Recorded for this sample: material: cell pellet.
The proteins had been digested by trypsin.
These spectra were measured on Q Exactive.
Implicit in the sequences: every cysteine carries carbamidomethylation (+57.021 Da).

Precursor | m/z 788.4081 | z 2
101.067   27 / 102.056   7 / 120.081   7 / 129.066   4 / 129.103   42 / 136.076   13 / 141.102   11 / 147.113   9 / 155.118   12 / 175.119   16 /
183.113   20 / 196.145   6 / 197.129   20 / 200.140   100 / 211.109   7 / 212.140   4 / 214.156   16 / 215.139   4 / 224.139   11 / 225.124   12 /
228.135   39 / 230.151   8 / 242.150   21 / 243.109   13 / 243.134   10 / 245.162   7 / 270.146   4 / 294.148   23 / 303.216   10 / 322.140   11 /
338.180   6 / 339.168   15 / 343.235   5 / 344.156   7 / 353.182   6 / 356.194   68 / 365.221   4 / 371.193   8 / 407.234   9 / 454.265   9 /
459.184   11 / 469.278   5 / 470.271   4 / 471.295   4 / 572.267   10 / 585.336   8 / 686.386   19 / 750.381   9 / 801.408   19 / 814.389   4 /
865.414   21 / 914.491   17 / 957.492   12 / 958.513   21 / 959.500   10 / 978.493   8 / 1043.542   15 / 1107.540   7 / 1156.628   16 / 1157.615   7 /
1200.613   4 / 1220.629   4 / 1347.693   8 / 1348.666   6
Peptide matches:
1. NLQLEIDTNQLM[Oxidation]K | high
Monoisotopic mass: 1574.7974 Da | Bond coverage: 9 of 12 | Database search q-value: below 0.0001 | Precursor neutral mass: 1574.802 Da | Order not fixed by the main ion series: N1-L2, T8-Q10
Peak assignments: 200.140 a2, 356.194 b3, 129.103 y1-H2O, 228.135 b2, 294.148 y2, 865.414 y7, 801.408 y7-CH4SO, 686.386 y6-CH4SO, 914.491 y8-CH4SO, 1156.628 y10-CH4SO, 339.168 b3-NH3, 1043.542 y9-CH4SO, 459.184 int. DTNQ, 147.113 y1, 750.381 y6, 407.234 y3, 585.336 y5-CH4SO, 230.151 y2-CH4SO, 978.493 y8, 371.193 int. QLE, 102.056 immonium E, 1107.540 y9, 344.156 int. TNQ, 211.109 b2-NH3, 338.180 b3-H2O, 353.182 int. QLE-H2O, 469.278 b4, 343.235 y3-CH4SO, 471.295 y4-CH4SO, 1220.629 y10